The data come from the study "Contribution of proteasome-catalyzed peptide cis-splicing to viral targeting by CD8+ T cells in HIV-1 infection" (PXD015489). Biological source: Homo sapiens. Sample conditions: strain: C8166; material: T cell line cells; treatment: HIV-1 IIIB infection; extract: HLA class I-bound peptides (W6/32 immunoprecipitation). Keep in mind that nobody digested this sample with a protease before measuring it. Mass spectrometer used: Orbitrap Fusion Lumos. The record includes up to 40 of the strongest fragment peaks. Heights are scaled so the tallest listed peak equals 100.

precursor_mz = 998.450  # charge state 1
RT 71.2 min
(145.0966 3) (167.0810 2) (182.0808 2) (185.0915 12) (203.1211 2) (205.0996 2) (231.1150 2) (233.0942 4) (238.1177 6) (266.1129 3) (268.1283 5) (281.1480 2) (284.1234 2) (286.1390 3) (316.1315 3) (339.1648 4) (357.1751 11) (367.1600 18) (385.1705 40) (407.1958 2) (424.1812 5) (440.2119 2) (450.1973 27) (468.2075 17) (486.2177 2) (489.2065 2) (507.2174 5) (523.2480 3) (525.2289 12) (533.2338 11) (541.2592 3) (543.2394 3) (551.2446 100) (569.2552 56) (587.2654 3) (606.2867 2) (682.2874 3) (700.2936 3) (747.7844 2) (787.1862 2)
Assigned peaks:
y1 +Y 182.0808
y2 +V 281.1480
b3 +[Gln->pyro-Glu]-QTA 284.1234
b4 +T 385.1705
b5 +T 486.2177
b6 +T 587.2654
b4-H2O 367.1600
b5-H2O 468.2075
b6-H2O 569.2552
b7-H2O 700.2936
a2 185.0915
a4 357.1751
int. MV-CO 203.1211
int. TM-CO 205.0996
int. MV 231.1150
int. TM 233.0942
Best match: [Gln->pyro-Glu]-QTATTTMVY 0.99
Modified residues: cyclisation to pyroglutamate on the N-terminus | Formula: C43H67N9O16S | Calculated monoisotopic mass: 997.4426 Da | Share of listed intensity explained: 46% | Bond coverage: 6 of 8 | Observed mass: 997.443 Da